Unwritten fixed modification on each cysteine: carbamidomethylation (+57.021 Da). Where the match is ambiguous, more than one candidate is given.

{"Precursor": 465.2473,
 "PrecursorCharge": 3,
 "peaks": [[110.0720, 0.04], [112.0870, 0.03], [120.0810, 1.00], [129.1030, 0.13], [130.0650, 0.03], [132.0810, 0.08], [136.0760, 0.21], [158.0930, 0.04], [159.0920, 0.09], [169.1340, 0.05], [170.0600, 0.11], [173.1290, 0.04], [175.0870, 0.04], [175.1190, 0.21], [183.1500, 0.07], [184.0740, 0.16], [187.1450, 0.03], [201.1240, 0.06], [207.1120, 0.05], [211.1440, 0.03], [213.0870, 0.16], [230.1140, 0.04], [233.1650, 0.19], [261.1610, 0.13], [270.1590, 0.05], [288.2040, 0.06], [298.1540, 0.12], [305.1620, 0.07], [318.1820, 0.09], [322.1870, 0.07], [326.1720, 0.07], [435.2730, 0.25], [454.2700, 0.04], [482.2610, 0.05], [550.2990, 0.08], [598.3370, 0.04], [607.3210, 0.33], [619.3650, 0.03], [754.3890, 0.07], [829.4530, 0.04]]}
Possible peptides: {"WKPDIFGDLFR": "firm"}
Modified residues: none; Calculated monoisotopic mass: 1392.7190 Da; Backbone bonds with an ion: 7 of 10; From protein: Fungal specific transcription factor domain-containing protein (NCU01478, Q7RXV3); Order taken from the database: W1-K2, P3-I5
Interpreted peaks: 175.12: y1, 322.19: y2, 435.27: y3, 550.30: y4, 607.32: y5, 754.39: y6, 158.09: b2++, 305.16: y2-NH3, 298.15: b2-NH3, 213.09: internal PD, 233.17: internal IF-CO, 261.16: internal IF, 318.18: internal IFG, 326.17: internal PDI, 454.27: internal KPDI, 112.09: immonium R-NH3, 120.08: immonium F, 159.09: immonium W

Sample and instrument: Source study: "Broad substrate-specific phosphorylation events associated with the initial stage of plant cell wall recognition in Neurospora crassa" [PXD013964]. organism=Neurospora crassa. Experimental condition: strain: FGSC 2489; genotype: wild type; medium: Vogel's salts, pre-grown on 2% sucrose; treatment: D-galacturonic acid + L-rhamnose; dose: 1 mM each; time: 2 minute. For digestion, trypsin was used. Data were collected on Q Exactive.